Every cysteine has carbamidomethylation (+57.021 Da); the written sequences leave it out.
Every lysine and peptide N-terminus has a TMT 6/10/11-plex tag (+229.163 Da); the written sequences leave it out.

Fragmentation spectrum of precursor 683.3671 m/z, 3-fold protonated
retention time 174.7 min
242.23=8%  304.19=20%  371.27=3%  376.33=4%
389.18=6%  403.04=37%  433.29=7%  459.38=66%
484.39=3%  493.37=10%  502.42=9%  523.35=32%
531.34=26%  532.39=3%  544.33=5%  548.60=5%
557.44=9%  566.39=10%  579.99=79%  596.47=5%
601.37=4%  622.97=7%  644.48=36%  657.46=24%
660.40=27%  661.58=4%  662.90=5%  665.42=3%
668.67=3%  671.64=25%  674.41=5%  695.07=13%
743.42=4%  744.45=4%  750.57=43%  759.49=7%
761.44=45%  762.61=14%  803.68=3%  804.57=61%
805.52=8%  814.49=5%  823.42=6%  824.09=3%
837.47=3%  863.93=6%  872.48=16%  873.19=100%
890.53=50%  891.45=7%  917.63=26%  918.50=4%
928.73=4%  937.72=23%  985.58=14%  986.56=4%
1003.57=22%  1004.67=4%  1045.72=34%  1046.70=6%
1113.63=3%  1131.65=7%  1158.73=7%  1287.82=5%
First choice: NAELFLQLETEQVER (near certain)
Mods: only the fixed ones; Calculated mass: 2047.0789 Da; Error: +0.3 ppm; Bonds covered: 12 of 14; Protein match: Sin3 histone deacetylase corepressor complex component SDS3 (SUDS3, Q9H7L9); Organism: Homo sapiens; Precursor neutral mass: 2047.079 Da; Stretches of unproven order: N1-E3
Peak assignments: y2 = 304.19, y4 = 531.34, y5 = 660.40, y6 = 761.44, y7 = 890.53, y8 = 1003.57, y8 2+ = 502.42, y9 = 1131.65, y9 2+ = 566.39, y10 2+ = 622.97, b3 = 544.33, b4 = 657.46, b5 = 804.57, b6 = 917.63, b6 2+ = 459.38, b7 = 1045.72, b7 2+ = 523.35, b8 = 1158.73, b8 2+ = 579.99, b9 = 1287.82, b9 2+ = 644.48, b10 2+ = 695.07, b11 2+ = 759.49, b12 2+ = 823.42, b13 2+ = 873.19, b14 2+ = 937.72, y6-H2O = 743.42, y7-H2O = 872.48, y8-H2O = 985.58, y8-H2O 2+ = 493.37, y9-H2O = 1113.63, y9-H2O 2+ = 557.44, b11-H2O 2+ = 750.57, b12-H2O 2+ = 814.49, b14-H2O 2+ = 928.73, y4 iso1 = 532.39, y5 iso1 = 661.58, y6 iso1 = 762.61, b5 iso1 = 805.52, y7 iso1 = 891.45, b6 iso1 = 918.50, y8 iso1 = 1004.67, b7 iso1 = 1046.70

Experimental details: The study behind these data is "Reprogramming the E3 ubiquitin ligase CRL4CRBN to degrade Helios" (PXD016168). Species sampled: Homo sapiens. The enzyme used for digestion was trypsin. Acquisition: CID on Orbitrap Fusion Lumos. Low-resolution MS/MS; allow 0.5 m/z on fragment masses.